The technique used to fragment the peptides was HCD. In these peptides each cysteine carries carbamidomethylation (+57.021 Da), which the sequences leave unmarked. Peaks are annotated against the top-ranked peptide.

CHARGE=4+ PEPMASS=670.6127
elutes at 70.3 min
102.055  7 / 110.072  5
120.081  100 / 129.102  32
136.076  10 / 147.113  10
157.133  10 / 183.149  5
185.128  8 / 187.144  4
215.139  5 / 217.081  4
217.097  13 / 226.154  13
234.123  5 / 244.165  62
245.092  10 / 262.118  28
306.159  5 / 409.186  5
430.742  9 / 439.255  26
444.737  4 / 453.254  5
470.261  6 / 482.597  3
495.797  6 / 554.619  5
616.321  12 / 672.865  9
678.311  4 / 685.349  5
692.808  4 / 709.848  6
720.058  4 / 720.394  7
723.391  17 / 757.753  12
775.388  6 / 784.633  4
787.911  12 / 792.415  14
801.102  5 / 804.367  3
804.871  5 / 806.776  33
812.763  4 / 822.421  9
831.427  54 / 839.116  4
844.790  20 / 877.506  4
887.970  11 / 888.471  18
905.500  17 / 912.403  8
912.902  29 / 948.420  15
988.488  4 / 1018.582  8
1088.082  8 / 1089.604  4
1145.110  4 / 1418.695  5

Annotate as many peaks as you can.
147.113 is y1 | 244.165 is y2 | 470.261 is y4 | 685.349 is y6 | 616.321 is y10²⁺ | 672.865 is y11²⁺ | 723.391 is y12²⁺ | 482.597 is y12³⁺ | 787.911 is y13²⁺ | 831.427 is y14²⁺ | 554.619 is y14³⁺ | 887.970 is y15²⁺ | 720.058 is y18³⁺ | 757.753 is y19³⁺ | 806.776 is y20³⁺ | 844.790 is y21³⁺ | 262.118 is b2 | 409.186 is b3 | 792.415 is b6 | 905.500 is b7 | 453.254 is b7²⁺ | 1018.582 is b8 | 812.763 is b20³⁺ | 129.102 is y1-H2O | 226.154 is y2-H2O | 822.421 is y14-H2O²⁺ | 245.092 is b2-NH3 | 775.388 is b6-NH3 | 888.471 is b7-NH3 | 444.737 is b7-NH3²⁺ | 1145.110 is b19-H2O²⁺ | 234.123 is a2 | 877.506 is a7 | 187.144 is int(TI-CO) | 215.139 is int(TI) | 217.081 is int(SE) | 102.055 is E immonium | 120.081 is F immonium | 720.394 is y18³⁺+i

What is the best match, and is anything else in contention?
FNFIRNLLSETIFKRDQSPEPK [99%]

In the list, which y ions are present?
y1, y2, y4, y6, y10, y11, y12, y13, y14, y15, y18, y19, y20 and y21.

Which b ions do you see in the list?
b2, b3, b6, b7, b8 and b20.

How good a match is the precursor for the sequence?
Calculation gives m/z 670.6118, hence an error of +1.4 ppm.